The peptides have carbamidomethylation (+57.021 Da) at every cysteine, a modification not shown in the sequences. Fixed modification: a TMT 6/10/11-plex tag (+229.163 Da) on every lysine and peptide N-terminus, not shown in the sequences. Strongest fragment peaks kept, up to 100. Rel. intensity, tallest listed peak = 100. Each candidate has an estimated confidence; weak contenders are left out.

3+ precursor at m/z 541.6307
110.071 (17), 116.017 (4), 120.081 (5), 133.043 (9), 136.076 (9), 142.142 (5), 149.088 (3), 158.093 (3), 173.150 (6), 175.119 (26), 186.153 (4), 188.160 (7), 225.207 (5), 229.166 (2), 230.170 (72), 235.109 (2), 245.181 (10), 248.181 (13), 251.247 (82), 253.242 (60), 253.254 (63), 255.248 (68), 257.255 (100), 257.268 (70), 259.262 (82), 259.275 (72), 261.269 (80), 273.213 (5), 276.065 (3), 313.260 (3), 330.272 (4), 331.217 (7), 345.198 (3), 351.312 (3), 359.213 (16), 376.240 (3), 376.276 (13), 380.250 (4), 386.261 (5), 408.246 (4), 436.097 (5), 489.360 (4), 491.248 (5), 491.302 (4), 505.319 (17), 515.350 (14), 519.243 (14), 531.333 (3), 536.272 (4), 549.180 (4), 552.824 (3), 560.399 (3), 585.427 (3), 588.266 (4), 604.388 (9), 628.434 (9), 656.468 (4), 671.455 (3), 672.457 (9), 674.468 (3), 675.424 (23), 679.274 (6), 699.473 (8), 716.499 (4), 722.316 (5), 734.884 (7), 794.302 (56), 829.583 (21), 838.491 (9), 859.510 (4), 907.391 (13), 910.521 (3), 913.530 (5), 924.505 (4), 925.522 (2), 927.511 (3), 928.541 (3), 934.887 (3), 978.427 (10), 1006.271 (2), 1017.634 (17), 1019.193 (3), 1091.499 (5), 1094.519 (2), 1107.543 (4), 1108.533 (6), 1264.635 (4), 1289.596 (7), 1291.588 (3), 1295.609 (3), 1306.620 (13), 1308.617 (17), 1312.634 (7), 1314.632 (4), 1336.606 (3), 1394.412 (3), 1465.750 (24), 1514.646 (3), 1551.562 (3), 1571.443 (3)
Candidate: ECCDLALKR
Posterior probability: 0.99
Modified residues: only the fixed ones | Chemical formula: C62[13C]8H121N17[15N]2O20S2 | Calculated monoisotopic mass: 1621.8686 Da | From protein: Dienelactone hydrolase domain-containing protein (MGAL_10B081397, A0A8B6H4D2)
Identified fragments: 133.043 -> immonium C(cam); 158.093 -> y1-NH3; 175.119 -> y1; 230.170 -> intact tag; 331.217 -> a1; 359.213 -> b1; 491.248 -> a2; 515.350 -> y2-NH3; 519.243 -> b2; 552.824 -> y7(2+); 628.434 -> y3-NH3; 679.274 -> b3; 699.473 -> y4-NH3; 716.499 -> y4; 794.302 -> b4; 829.583 -> y5; 907.391 -> b5; 978.427 -> b6; 1091.499 -> b7

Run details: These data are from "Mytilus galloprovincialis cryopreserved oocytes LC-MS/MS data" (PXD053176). Source species: Mytilus galloprovincialis. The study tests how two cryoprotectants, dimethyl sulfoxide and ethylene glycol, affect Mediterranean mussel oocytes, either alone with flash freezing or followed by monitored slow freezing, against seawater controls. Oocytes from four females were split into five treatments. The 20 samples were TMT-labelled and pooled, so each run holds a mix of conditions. Experimental condition: material: oocytes; multiplexed conditions: seawater control, DMSO 1.5 M, ethylene glycol 1.5 M, each cryoprotectant with flash freezing or monitored slow freezing; fraction: 4. The peptides result from digestion with trypsin. The instrument in this experiment was LTQ Orbitrap Elite.